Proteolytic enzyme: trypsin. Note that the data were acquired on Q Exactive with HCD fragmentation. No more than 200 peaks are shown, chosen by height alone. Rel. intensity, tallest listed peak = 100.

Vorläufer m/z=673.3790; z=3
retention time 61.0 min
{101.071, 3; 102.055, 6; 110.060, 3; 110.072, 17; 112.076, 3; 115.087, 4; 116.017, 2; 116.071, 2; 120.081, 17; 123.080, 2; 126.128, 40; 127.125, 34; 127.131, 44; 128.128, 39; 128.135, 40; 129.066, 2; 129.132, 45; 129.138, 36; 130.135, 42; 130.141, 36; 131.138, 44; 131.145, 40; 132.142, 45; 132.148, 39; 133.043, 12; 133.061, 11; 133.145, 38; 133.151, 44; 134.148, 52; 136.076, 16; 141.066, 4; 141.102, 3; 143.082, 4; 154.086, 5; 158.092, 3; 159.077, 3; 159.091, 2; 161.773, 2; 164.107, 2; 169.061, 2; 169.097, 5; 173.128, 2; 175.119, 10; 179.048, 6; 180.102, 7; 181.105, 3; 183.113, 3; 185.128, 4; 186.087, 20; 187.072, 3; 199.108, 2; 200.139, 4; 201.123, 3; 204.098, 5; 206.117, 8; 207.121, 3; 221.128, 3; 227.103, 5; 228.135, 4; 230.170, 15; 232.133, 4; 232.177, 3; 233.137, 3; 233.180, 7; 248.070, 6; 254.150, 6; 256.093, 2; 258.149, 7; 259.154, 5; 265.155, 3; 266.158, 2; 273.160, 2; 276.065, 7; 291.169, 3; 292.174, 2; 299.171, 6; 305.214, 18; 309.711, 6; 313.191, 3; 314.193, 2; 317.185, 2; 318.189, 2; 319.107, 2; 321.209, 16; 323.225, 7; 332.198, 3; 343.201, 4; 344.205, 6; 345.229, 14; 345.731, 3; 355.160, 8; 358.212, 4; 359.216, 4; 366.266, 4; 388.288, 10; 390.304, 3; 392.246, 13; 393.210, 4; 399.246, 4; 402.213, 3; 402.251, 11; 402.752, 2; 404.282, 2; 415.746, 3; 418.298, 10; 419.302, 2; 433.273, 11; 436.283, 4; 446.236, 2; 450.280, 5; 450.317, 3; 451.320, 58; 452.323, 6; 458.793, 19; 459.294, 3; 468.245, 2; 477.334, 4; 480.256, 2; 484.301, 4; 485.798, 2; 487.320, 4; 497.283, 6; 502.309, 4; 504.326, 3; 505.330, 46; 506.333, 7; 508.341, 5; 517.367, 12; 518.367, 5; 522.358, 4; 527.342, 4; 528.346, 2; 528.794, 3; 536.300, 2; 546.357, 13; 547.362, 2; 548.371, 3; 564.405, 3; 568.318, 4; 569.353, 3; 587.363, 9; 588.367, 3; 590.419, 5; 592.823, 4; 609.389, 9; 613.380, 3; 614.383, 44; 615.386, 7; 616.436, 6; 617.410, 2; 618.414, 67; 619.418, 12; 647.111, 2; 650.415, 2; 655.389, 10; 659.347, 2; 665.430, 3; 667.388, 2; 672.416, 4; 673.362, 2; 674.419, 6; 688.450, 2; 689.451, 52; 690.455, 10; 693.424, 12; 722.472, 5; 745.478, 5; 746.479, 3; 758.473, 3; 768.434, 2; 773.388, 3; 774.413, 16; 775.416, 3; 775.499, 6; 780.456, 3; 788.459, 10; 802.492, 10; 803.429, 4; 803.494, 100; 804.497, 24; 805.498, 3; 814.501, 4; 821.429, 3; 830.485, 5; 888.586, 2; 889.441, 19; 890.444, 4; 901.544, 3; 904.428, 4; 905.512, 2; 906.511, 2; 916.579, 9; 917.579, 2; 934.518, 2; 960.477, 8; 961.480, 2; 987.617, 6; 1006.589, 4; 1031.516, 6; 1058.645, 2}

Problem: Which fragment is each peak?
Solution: int(AA-CO) = 115.087, reporter = 126.128, reporter = 127.125, reporter = 127.131, reporter = 128.128, reporter = 128.135, reporter = 129.132, reporter = 129.138, reporter = 130.135, reporter = 130.141, reporter = 131.138, reporter = 131.145, reporter = 132.142, reporter = 132.148, imm. C(cam) = 133.043, reporter = 133.145, reporter = 133.151, reporter = 134.148, imm. Y = 136.076, int(AA) = 143.082, int(AN-CO) = 158.092, int(AN[Deamidated]-CO) = 159.077, int(IA) = 185.128, int(AN) = 186.087, int(AN[Deamidated]) = 187.072, int(NL-CO) = 200.139, int(NL) = 228.135, int(N[Deamidated]C[Carbamidomethyl]-CO) = 248.070, int(N[Deamidated]C[Carbamidomethyl]) = 276.065, int(IAN) = 299.171, intact tag = 305.214, b1 = 392.246, y1 = 451.320, y1 iso1 = 452.323, a2 = 477.334, b2-H2O = 487.320, b2 = 505.330, b2 iso1 = 506.333, a3 = 590.419, y2 = 614.383, y2 iso1 = 615.386, b3 = 618.414, b3 iso1 = 619.418, b4 = 689.451, b4 iso1 = 690.455, y3 = 774.413, y3 iso1 = 775.416, a5 = 775.499, b5 = 803.494, b5 iso1 = 804.497, b5 iso2 = 805.498, a6 = 888.586, y4 = 889.441, y4 iso1 = 890.444, b6 = 916.579, b6 iso1 = 917.579, y5 = 960.477, y5 iso1 = 961.480, b7 = 987.617, y6 = 1031.516, b8 = 1058.645

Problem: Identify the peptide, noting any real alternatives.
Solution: [TMTpro]-SLIANLAAAN[Deamidated]C[Carbamidomethyl]YK[TMTpro]
P(correct): 99%

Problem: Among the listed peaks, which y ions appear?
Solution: y1, y2, y3, y4, y5 and y6.

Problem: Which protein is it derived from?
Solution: Adenosine kinase (ADK, P55263), residues 150 to 162.